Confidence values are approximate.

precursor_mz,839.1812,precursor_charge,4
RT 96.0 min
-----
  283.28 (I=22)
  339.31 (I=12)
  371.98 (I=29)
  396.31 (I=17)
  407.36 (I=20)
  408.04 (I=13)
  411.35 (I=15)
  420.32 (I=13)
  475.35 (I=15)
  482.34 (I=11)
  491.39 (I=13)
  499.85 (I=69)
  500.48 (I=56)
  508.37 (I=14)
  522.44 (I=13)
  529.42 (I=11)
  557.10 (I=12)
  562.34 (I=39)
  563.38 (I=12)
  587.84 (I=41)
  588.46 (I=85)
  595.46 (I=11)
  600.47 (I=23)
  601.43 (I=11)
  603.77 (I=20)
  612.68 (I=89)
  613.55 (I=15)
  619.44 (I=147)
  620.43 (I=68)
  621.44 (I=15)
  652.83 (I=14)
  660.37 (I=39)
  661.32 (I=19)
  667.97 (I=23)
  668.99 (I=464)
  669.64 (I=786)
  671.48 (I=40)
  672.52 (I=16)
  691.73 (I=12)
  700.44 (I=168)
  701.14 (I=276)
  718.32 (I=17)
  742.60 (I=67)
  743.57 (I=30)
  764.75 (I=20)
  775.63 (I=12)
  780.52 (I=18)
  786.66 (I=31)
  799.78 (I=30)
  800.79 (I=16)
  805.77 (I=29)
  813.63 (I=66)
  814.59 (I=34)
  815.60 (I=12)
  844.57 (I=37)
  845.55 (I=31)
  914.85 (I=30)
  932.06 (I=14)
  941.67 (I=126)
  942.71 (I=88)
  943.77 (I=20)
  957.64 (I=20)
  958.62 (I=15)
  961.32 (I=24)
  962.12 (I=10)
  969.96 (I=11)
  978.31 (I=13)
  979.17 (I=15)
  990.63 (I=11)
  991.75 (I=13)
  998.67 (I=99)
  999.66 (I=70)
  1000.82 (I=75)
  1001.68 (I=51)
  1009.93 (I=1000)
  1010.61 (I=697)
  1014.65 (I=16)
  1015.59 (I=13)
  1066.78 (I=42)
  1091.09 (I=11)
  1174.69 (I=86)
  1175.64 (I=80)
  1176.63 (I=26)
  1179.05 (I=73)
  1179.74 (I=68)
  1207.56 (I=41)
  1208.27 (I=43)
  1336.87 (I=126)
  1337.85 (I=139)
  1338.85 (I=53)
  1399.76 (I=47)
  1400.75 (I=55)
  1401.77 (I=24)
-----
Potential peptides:
1. [+229.1629]-DLAAAAAQGPQLPPPQAQPQPSGTGGGVSGQDR, probability 99%
Chemical formula: C139[13C]4H230N43[15N]O49
Calculated monoisotopic mass: 3352.6963 Da
Precursor error: -0.2 ppm
Matched intensity: 42%
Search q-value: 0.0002
From protein: Interferon regulatory factor 2-binding protein 1 (IRF2BP1, Q8IU81)
Protein positions: 79-111
Protein's organism: Homo sapiens
Annotation: {"y5": 562.34, "y5 iso1": 563.38, "b4": 600.47, "b4 iso1": 601.43, "b11 2+": 612.68, "b12 2+": 668.99, "b5": 671.48, "b5 iso1": 672.52, "y7-H2O or y15 2+": 700.44, "b6": 742.60, "b6 iso1": 743.57, "b7": 813.63, "b8": 941.67, "b8 iso1": 942.71, "y20 2+": 961.32, "b9": 998.67, "b9 iso1": 999.66, "y21 2+": 1009.93, "y13": 1174.69, "y13 iso1": 1175.64, "b12": 1336.87, "y15": 1399.76}

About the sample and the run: The sample was prepared from Homo sapiens. Conditions of this sample: run type: fraction series; strain: Jurkat; material: cells; health: T-cell acute lymphoblastic leukemia cell line; time: 4 hours; tmt channels: vehicle (DMSO) x3, ALV1 1 µM, ALV2 1 µM; fraction: 18. Digestion protease: trypsin. Measured on Orbitrap Fusion Lumos (CID). Expect fragment mass errors of up to 0.5 m/z.